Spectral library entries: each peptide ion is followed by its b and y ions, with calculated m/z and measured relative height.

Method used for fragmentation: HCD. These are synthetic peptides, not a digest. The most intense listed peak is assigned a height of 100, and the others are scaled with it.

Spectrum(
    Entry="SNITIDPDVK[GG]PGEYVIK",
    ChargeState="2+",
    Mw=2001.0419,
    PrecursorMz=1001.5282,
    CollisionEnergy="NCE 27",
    peakList={147.113: (5, "y1"), 202.082: (59, "b2"), 260.197: (10, "y2"), 315.166: (35, "b3"), 359.265: (5, "y3"), 416.214: (49, "b4"), 522.329: (8, "y4"), 529.298: (10, "b5"), 573.830: (2, "y9(2+)"), 631.343: (2, "y10(2+)"), 644.325: (19, "b6"), 679.869: (35, "y11(2+)"), 708.393: (4, "y6"), 737.383: (9, "y12(2+)"), 793.925: (2, "y13(2+)"), 805.445: (97, "y7"), 844.449: (12, "y14(2+)"), 856.405: (1, "b8"), 900.991: (4, "y15(2+)"), 955.473: (6, "b9"), 1047.583: (28, "y8"), 1146.652: (13, "y9"), 1197.611: (10, "b10"), 1261.679: (6, "y10"), 1358.731: (100, "y11"), 1473.758: (52, "y12"), 1586.842: (10, "y13"), 1687.890: (7, "y14")}
)

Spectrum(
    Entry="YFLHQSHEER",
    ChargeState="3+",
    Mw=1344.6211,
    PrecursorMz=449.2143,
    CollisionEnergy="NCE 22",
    peakList={175.119: (2, "y1"), 285.635: (2, "y4(2+)"), 304.162: (4, "y2"), 311.139: (17, "b2"), 329.151: (2, "y5(2+)"), 393.180: (3, "y6(2+)"), 424.223: (1, "b3"), 433.204: (5, "y3"), 457.219: (2, "b7(2+)"), 461.710: (34, "y7(2+)"), 518.252: (100, "y8(2+)"), 561.282: (1, "b4"), 570.263: (2, "y4"), 591.786: (41, "y9(2+)"), 657.295: (4, "y5"), 785.354: (7, "y6")}
)

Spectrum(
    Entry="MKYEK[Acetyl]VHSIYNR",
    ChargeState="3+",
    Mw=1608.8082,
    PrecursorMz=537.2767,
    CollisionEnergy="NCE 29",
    peakList={175.119: (2, "y1"), 260.143: (8, "b2"), 395.204: (5, "y6(2+)"), 423.206: (3, "b3"), 444.738: (1, "y7(2+)"), 452.225: (4, "y3"), 479.744: (3, "b7(2+)"), 523.260: (1, "b8(2+)"), 529.791: (12, "y8(2+)"), 565.309: (4, "y4"), 594.312: (14, "y9(2+)"), 652.341: (16, "y5"), 675.844: (100, "y10(2+)"), 739.891: (25, "y11(2+)"), 789.400: (15, "y6"), 821.423: (2, "b6"), 888.469: (6, "y7"), 1058.574: (2, "y8")}
)